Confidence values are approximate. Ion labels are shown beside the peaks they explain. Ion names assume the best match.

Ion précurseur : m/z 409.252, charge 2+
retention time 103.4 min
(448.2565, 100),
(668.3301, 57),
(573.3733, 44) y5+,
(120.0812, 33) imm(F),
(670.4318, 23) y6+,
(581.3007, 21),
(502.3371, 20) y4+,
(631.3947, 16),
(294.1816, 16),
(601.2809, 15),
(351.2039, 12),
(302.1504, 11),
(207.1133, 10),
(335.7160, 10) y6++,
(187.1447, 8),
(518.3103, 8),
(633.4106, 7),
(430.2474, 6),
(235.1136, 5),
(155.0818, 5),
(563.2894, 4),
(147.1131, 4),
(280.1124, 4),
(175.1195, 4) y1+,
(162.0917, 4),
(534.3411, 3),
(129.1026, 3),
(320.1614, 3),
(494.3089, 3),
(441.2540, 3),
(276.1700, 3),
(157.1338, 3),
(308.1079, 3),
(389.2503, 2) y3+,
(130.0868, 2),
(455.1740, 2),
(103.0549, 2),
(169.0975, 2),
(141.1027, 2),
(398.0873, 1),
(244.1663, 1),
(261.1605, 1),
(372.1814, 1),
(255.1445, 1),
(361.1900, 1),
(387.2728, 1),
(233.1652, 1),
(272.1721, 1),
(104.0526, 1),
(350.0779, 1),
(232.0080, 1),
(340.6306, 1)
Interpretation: FPALTIR [0.99]
Theoretical neutral mass: 816.4858 Da | Matched intensity: 27% | Bonds covered: 5 of 6 | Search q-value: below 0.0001 | Measured neutral mass: 816.489 Da | Order not fixed by the main ion series: T5-I6

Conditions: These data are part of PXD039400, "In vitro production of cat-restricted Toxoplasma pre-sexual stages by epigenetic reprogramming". Organisms in this study: Homo sapiens and Toxoplasma gondii RH. Experimental condition: strain: RH AP2XII-1 mAID / AP2XI-2 mAID; material: infected human foreskin fibroblast cells; genotype: AP2XII-1 and AP2XI-2 conditional double knockdown (auxin-inducible degron); treatment: indole-3-acetic acid (AP2 depletion); time: 48 h; medium: DMEM with 10% fetal bovine serum. Digested with trypsin. The mass spectrometer used for acquisition was Q Exactive HF.